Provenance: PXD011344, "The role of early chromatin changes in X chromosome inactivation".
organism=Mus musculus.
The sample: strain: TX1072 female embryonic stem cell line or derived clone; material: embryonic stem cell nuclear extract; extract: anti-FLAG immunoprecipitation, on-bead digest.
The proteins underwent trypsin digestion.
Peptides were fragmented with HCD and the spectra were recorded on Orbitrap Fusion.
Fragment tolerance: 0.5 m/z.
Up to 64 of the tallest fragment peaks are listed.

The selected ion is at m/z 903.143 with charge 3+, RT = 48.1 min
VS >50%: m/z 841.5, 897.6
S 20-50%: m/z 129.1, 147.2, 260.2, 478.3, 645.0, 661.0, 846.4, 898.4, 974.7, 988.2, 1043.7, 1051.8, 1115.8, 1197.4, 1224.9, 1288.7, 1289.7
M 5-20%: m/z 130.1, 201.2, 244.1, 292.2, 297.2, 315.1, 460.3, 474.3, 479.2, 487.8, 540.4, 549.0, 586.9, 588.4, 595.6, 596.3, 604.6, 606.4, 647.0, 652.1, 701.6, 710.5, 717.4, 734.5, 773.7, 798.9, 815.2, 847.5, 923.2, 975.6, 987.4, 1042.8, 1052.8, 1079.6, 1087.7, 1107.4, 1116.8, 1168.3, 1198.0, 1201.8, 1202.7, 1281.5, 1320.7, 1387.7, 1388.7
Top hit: ADKYKQETDQLVSNLKEENTLLK
ID confidence: confident, 99%
Modified residues: none
Molecular formula: C117H195N31O42
Monoisotopic mass: 2706.4076 Da
Explained intensity: 71%
Bond coverage: 20 of 22
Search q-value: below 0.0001
Organism: Mus musculus
Neutral mass: 2706.407 Da
Residues the ladder does not order: A1-D2, T8-D9
Labelled peaks:
y(1)-H2O	129.1
y(1)	147.2
y(2)	260.2
b(3)-H2O	297.2
b(3)	315.1
b(4)-H2O	460.3
y(4)	474.3
b(4)	478.3
b(4)+i	479.2
y(8)^2	487.8
b(9)^2	540.4
y(5)	588.4
b(10)^2	604.6
b(5)	606.4
y(11)^2	645.0
b(11)-H2O^2	652.1
b(11)^2	661.0
b(12)^2	710.5
y(6)	717.4
b(6)	734.5
y(14)^2	815.2
y(21)^3	841.5
y(7)	846.4
y(7)+i	847.5
y(16)^2	923.2
y(8)	974.7
y(8)+i	975.6
y(18)-H2O^2	1042.8
y(18)^2	1051.8
b(9)	1079.6
y(9)	1087.7
y(19)^2	1115.8
b(20)^2	1168.3
y(20)^2	1197.4
y(10)	1201.8
y(10)+i	1202.7
b(21)^2	1224.9
b(22)^2	1281.5
y(11)	1288.7
y(11)+i	1289.7
b(11)	1320.7
y(12)	1387.7
y(12)+i	1388.7